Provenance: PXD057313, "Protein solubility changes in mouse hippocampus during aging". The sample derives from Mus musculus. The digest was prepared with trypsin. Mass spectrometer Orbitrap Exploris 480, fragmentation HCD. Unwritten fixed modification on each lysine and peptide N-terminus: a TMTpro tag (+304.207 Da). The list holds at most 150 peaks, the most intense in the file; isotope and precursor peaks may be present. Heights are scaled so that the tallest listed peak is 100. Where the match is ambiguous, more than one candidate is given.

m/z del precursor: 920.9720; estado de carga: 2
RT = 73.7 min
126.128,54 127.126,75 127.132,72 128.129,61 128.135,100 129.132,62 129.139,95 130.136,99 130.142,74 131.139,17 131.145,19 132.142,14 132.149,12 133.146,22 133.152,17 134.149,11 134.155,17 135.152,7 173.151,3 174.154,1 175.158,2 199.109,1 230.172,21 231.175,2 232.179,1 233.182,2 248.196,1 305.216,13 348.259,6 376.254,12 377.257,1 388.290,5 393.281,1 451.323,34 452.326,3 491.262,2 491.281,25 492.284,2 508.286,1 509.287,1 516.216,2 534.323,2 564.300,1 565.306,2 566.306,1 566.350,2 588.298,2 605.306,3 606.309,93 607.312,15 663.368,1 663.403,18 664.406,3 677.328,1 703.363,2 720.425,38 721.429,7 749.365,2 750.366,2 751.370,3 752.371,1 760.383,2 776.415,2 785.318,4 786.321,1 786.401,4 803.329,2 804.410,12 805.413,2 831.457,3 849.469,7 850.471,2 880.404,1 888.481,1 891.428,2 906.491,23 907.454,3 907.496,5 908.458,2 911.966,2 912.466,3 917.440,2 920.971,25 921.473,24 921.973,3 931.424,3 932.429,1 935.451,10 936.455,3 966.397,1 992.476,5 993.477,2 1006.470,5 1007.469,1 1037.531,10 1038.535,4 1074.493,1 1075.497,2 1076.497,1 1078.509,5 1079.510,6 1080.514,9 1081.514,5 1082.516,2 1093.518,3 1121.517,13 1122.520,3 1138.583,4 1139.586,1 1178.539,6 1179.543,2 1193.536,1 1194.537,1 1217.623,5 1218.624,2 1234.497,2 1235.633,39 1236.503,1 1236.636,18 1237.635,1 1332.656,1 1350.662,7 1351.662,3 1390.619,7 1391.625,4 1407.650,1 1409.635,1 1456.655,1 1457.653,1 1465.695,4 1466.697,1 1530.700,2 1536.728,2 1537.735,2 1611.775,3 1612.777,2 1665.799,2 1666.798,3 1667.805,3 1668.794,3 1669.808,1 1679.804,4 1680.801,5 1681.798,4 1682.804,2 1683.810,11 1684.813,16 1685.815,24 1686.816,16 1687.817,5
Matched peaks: 451.32 y1; 566.35 y2; 663.40 y3; 720.43 y4; 849.47 y5; 906.49 y6; 1037.53 y7; 1138.58 y8; 1235.63 y9; 1350.66 y10; 1465.70 y11; 376.25 b1; 491.28 b2; 606.31 b3; 703.36 b4; 804.41 b5; 935.45 b6; 992.48 b7; 1121.52 b8; 1178.54 b9; 1390.62 b11; 831.46 y5-H2O; 888.48 y6-H2O; 1217.62 y9-H2O; 1332.66 y10-H2O; 588.30 b3-H2O; 786.40 b5-H2O; 917.44 b6-H2O; 348.26 a1; 776.42 a5; 907.45 a6; 1093.52 a8; 911.97 prec-H2O(2+); 912.47 prec-NH3(2+); 920.97 prec(2+); 199.11 internal-PT; 516.22 internal-PTMGE; 305.22 intact tag; 126.13 reporter ion; 127.13 reporter ion; 127.13 reporter ion; 128.13 reporter ion; 128.14 reporter ion; 129.13 reporter ion; 129.14 reporter ion; 130.14 reporter ion; 130.14 reporter ion; 131.14 reporter ion; 131.15 reporter ion; 132.14 reporter ion; 132.15 reporter ion; 133.15 reporter ion; 133.15 reporter ion; 134.15 reporter ion; 134.16 reporter ion; 135.15 reporter ion; 377.26 b1 isotope; 452.33 y1 isotope; 492.28 b2 isotope; 607.31 b3 isotope; 664.41 y3 isotope; 721.43 y4 isotope; 805.41 b5 isotope; 850.47 y5 isotope; 907.50 y6 isotope; 908.46 a6 isotope; 921.47 prec(2+) isotope; 921.97 prec(2+) 2nd isotope; 936.46 b6 isotope; 993.48 b7 isotope; 1038.54 y7 isotope; 1122.52 b8 isotope; 1139.59 y8 isotope; 1179.54 b9 isotope; 1218.62 y9-H2O isotope; 1236.64 y9 isotope; 1237.64 y9 2nd isotope; 1351.66 y10 isotope; 1391.63 b11 isotope; 1466.70 y11 isotope
Sequence: ADDPTMGEGPDK (confidence 0.99)
Mods: only the fixed ones
Calculated mass: 1839.9170 Da
Cleavages seen: 11 of 11
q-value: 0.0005
Order taken from the database: none